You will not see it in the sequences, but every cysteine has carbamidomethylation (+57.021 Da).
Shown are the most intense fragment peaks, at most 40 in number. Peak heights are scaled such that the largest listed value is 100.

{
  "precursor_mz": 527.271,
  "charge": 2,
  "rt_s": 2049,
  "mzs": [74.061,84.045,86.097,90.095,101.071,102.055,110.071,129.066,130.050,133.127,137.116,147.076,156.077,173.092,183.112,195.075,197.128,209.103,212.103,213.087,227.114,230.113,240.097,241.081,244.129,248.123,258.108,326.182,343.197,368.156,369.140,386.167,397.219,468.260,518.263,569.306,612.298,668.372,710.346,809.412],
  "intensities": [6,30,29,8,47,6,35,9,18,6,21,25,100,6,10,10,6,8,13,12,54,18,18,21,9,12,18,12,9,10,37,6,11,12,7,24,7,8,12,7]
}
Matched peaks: 156.077 -> y1 | 227.114 -> y2 | 326.182 -> y3 | 397.219 -> y4 | 468.260 -> y5 | 569.306 -> y6 | 668.372 -> y7 | 258.108 -> b2 | 386.167 -> b3 | 209.103 -> y2-H2O | 240.097 -> b2-H2O | 241.081 -> b2-NH3 | 368.156 -> b3-H2O | 369.140 -> b3-NH3 | 710.346 -> b7-H2O | 809.412 -> b8-H2O | 101.071 -> a1 | 230.113 -> a2 | 518.263 -> p-H2O 2+ | 173.092 -> TA internal | 244.129 -> TAA internal | 343.197 -> VTAA internal | 74.061 -> immonium T | 84.045 -> immonium E-H2O | 102.055 -> immonium E | 110.071 -> immonium H
Rank 1: QEQVTAAVAH
Match confidence: almost certain, 99%
Backbone bonds with an ion: 8 of 9
Protein: Calcium homeostasis endoplasmic reticulum protein (CHERP, Q8IWX8)
Residues whose order the peaks leave open: Q1-E2

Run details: Derived from Homo sapiens. Recorded for this sample: material: cultured cells; fraction: HILIC fraction 11. Peptide fragmentation: HCD.